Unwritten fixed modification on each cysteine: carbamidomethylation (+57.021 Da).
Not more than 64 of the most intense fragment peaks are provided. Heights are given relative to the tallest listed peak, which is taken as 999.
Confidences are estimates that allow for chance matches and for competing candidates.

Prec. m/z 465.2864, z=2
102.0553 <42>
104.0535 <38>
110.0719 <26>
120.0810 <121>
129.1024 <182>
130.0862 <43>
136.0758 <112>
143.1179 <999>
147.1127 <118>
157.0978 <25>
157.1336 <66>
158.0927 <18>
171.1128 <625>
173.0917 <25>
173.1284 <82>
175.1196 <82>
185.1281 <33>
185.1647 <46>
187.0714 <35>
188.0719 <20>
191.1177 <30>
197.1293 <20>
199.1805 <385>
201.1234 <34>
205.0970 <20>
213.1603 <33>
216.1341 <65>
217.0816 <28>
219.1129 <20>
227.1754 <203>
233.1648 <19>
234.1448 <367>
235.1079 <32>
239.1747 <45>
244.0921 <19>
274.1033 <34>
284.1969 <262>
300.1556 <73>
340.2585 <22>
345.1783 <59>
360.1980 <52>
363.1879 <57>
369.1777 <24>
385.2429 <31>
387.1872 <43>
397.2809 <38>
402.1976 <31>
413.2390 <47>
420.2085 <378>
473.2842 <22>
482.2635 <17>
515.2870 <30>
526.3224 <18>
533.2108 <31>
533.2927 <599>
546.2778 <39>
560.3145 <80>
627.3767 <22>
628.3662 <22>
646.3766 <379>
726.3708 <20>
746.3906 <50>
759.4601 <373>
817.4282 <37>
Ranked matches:
1. AVIILGESK - near certain, 99%
Molecular formula: C42H76N10O13
Monoisotopic mass: 928.5593 Da
Backbone bonds with an ion: 7 of 8
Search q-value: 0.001
Neutral mass: 928.558 Da
Labelled peaks:
102.0553 <42> Imm-E
104.0535 <38> ?
110.0719 <26> ?
120.0810 <121> ?
129.1024 <182> y1-18
130.0862 <43> y1-17
136.0758 <112> ?
143.1179 <999> a2
147.1127 <118> y1
157.0978 <25> ?
157.1336 <66> ?
158.0927 <18> ?
171.1128 <625> b2
173.0917 <25> ?
173.1284 <82> ?
175.1196 <82> ?
185.1281 <33> ?
185.1647 <46> int VI-28
187.0714 <35> int GE
188.0719 <20> ?
191.1177 <30> ?
197.1293 <20> ?
199.1805 <385> int II-28
201.1234 <34> ?
205.0970 <20> ?
213.1603 <33> int VI
216.1341 <65> y2-18
217.0816 <28> int ES
219.1129 <20> ?
227.1754 <203> int II
233.1648 <19> ?
234.1448 <367> y2
235.1079 <32> ?
239.1747 <45> ?
244.0921 <19> ?
274.1033 <34> int GES
284.1969 <262> b3
300.1556 <73> int LGE
340.2585 <22> int IIL
345.1783 <59> y3-18
360.1980 <52> ?
363.1879 <57> y3
369.1777 <24> ?
385.2429 <31> ?
387.1872 <43> int LGES
397.2809 <38> b4
402.1976 <31> y4-18
413.2390 <47> int ILGE
420.2085 <378> y4
473.2842 <22> ?
482.2635 <17> ?
515.2870 <30> y5-18
526.3224 <18> ?
533.2108 <31> ?
533.2927 <599> y5
546.2778 <39> ?
560.3145 <80> ?
627.3767 <22> ?
628.3662 <22> y6-18
646.3766 <379> y6
726.3708 <20> ?
746.3906 <50> ?
759.4601 <373> y7
817.4282 <37> ?

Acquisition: The digest was prepared with trypsin. Instrument: Q Exactive HF; fragmentation: HCD.